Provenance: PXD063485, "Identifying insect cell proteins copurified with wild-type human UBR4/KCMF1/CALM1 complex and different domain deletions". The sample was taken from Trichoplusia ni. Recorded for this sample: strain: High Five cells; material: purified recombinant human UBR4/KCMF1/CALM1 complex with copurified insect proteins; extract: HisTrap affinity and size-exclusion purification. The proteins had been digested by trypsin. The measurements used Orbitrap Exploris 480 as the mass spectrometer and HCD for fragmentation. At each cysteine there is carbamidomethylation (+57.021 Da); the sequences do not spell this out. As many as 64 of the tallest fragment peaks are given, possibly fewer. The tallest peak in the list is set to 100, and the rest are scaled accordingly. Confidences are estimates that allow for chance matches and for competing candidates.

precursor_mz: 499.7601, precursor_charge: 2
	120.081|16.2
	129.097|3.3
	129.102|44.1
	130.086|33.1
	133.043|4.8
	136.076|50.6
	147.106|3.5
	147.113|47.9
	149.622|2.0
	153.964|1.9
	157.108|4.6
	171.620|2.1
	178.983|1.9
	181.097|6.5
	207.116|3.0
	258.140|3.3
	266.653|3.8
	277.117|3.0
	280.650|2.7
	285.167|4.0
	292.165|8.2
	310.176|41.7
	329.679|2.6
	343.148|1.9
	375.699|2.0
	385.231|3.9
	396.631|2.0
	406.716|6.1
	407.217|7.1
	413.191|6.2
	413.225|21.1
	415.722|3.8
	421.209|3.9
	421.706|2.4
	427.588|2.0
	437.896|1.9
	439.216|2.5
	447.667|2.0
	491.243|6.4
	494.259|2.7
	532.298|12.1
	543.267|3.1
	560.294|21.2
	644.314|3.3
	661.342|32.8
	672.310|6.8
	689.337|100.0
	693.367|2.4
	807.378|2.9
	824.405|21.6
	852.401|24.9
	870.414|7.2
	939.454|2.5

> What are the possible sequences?
RQQFEYK (prob. 0.90)

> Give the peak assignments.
{"147.113": "y1+ +K", "310.176": "y2+ +Y", "439.216": "y3+ +E", "421.706": "y6++ +QQF", "285.167": "b2+ +RQ", "413.225": "b3+ +Q", "560.294": "b4+ +F", "280.650": "b4++", "689.337": "b5+ +E", "852.401": "b6+ +Y", "129.102": "y1-H2O+", "130.086": "y1-NH3+", "292.165": "y2-H2O+", "421.209": "y3-H2O+", "413.191": "y6-NH3++", "543.267": "b4-NH3+", "672.310": "b5-NH3+", "385.231": "a3+", "532.298": "a4+", "661.342": "a5+", "824.405": "a6+", "491.243": "p-NH3++", "277.117": "internal-FE", "120.081": "imm. F", "136.076": "imm. Y"}

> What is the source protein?
Small ribosomal subunit protein uS9m (LOC113495099, A0A7E5VMG1), residues 80 to 86.

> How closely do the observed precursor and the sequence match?
Taking 499.7563 as the calculated m/z, the error equals +7.5 ppm.

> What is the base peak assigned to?
m/z 689.337, ion b5+, the first 5 residues (RQQFE), charge 1+.